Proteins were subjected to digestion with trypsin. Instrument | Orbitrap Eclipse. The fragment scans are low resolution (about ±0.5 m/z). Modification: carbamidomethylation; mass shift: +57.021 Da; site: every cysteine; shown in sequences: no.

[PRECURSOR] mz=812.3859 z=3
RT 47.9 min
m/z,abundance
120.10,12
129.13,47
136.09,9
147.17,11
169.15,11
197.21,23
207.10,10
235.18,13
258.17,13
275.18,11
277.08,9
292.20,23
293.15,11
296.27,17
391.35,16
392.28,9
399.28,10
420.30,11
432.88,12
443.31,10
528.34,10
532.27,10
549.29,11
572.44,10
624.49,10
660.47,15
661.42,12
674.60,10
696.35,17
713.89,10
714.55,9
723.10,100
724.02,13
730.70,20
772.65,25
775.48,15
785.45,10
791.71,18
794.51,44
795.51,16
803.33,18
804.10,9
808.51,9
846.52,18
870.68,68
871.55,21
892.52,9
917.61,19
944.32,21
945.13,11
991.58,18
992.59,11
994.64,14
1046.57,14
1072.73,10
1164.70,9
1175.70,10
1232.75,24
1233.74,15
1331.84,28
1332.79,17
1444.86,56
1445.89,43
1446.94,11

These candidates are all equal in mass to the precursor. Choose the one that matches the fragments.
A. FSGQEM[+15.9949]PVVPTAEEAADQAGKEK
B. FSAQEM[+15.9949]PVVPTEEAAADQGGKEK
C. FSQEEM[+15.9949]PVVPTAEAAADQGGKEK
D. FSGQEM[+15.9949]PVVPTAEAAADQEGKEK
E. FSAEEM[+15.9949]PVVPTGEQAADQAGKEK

Select A (FSGQEM[+15.9949]PVVPTAEEAADQAGKEK).

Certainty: 0.99
Peaks accounted for:
mz,ion
147.17,y1
660.47,y6
775.48,y7
846.52,y8
917.61,y9
1046.57,y10
1175.70,y11
674.60,y13 2+
1444.86,y14
723.10,y14 2+
772.65,y15 2+
870.68,y17 2+
944.32,y18 2+
1072.73,y20 2+
235.18,b2
292.20,b3
420.30,b4
549.29,b5
696.35,b6
892.52,b8
991.58,b9
129.13,y1-H2O
443.31,y4-H2O
713.89,y14-H2O 2+
207.10,a2
275.18,b5 2+ or b3-NH3
532.27,b5-NH3 or y5
120.10,F immonium
992.59,b9 isotope
1445.89,y14 isotope